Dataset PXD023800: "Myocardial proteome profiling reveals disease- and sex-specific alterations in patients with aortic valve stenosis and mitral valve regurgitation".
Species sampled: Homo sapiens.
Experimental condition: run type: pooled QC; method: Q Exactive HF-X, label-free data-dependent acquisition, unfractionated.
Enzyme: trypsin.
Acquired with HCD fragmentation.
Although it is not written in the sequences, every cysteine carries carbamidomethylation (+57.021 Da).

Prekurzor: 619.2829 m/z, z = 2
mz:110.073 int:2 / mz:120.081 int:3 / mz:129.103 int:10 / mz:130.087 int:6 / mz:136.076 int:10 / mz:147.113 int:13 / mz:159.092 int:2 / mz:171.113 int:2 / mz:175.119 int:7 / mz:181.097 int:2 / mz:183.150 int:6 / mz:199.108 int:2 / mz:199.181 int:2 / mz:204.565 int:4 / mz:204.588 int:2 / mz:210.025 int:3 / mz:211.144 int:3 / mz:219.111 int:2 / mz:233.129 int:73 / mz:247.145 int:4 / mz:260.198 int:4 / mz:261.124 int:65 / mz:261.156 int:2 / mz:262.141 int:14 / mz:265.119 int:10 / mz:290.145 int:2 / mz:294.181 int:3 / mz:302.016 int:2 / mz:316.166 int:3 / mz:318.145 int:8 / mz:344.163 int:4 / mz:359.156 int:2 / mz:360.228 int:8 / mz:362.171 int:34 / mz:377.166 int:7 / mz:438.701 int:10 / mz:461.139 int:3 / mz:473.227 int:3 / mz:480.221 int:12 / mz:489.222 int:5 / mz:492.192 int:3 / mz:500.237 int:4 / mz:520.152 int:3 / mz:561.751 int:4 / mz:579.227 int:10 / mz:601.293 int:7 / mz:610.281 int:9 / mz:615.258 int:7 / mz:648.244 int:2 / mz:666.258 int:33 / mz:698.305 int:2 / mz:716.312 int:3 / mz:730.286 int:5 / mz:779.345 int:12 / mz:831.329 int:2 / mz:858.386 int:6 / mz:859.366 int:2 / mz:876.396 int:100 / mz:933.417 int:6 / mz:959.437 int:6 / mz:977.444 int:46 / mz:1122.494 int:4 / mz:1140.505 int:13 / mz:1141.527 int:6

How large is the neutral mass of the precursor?
A neutral mass of 1236.551 Da follows from (m/z − 1.00728) × 2.

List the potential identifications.
PYTPISSDDDK
ID confidence: 99%

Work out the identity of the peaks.
129.103 (y1-H2O); 130.087 (y1-NH3); 136.076 (Y immonium); 147.113 (y1); 171.113 (int TP-CO); 181.097 (int TP-H2O); 183.150 (int PI-CO); 199.108 (int TP); 211.144 (int PI); 233.129 (a2); 261.124 (b2); 262.141 (y2); 265.119 (int YT); 344.163 (b3-H2O); 359.156 (y3-H2O); 362.171 (b3); 377.166 (y3); 438.701 (y8++); 480.221 (y9-H2O++); 489.222 (y9++); 492.192 (y4); 500.237 (int PISSD); 561.751 (y10-H2O++); 579.227 (y5); 610.281 (precursor-H2O++); 648.244 (y6-H2O); 666.258 (y6); 779.345 (y7); 858.386 (y8-H2O); 859.366 (y8-NH3); 876.396 (y8); 959.437 (y9-H2O); 977.444 (y9); 1122.494 (y10-H2O); 1140.505 (y10)

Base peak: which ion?
mz=876.396; ion=y8; description=the last 8 residues (PISSDDDK), charge 1+

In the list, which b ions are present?
b2 and b3.

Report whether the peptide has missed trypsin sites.
None.

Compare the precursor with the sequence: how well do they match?
+0.2 ppm, based on a calculated m/z of 619.2828.